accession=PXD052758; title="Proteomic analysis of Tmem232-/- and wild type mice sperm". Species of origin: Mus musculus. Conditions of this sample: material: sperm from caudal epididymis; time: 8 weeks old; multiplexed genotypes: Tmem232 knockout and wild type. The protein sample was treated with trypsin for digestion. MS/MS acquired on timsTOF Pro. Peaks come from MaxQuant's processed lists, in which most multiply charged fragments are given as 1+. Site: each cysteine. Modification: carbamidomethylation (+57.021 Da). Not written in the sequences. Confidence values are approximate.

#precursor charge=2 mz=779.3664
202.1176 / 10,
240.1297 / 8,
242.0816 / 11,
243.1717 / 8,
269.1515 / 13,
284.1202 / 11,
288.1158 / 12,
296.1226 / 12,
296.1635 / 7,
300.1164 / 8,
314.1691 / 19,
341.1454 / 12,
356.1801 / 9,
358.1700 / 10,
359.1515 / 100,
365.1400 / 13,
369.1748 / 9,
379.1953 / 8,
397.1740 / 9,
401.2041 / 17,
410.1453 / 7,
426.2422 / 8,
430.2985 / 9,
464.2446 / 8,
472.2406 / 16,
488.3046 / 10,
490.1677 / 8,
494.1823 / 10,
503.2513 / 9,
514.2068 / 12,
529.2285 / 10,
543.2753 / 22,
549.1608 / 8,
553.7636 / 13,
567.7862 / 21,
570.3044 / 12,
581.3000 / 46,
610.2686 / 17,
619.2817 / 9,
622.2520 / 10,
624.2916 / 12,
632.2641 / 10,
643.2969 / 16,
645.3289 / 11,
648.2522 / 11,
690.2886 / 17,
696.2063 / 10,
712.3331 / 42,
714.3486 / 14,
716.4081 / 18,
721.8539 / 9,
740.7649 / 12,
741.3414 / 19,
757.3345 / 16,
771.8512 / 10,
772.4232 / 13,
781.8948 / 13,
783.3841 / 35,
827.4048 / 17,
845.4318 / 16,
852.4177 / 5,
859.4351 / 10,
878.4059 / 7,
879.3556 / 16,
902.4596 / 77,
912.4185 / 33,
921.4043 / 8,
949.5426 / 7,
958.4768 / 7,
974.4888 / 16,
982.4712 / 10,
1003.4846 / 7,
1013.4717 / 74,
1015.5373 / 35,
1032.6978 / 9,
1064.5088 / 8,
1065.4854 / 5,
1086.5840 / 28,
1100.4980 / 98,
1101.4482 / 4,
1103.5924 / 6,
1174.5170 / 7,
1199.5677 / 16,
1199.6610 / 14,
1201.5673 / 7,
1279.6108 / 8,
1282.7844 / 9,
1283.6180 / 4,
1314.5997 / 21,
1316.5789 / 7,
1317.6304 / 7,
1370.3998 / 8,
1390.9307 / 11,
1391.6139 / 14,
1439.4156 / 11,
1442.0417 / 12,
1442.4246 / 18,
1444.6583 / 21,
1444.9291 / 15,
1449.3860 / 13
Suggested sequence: SGVDVSTEAMYAATR (0.99)
Elemental formula: C64H104N18O25S | Share of listed intensity explained: 33% | Bond coverage: 8 of 14 | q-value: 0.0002 | Protein: Glutamyl-tRNA(Gln) amidotransferase subunit A, mitochondrial (Qrsl1, Q9CZN8) | Protein positions: 347-361 | Taxon: Mus musculus | Residues whose order the peaks leave open: S1-V3, Y11-R15
Fragment ions:
int. VDV	314.1691
b4-H2O	341.1454
b4	359.1515
int. VDVS	401.2041
y5	581.3000
y6	712.3331
b8-H2O	757.3345
y7	783.3841
y8	912.4185
y9	1013.4717
y10	1100.4980
y11	1199.5677
y12	1314.5997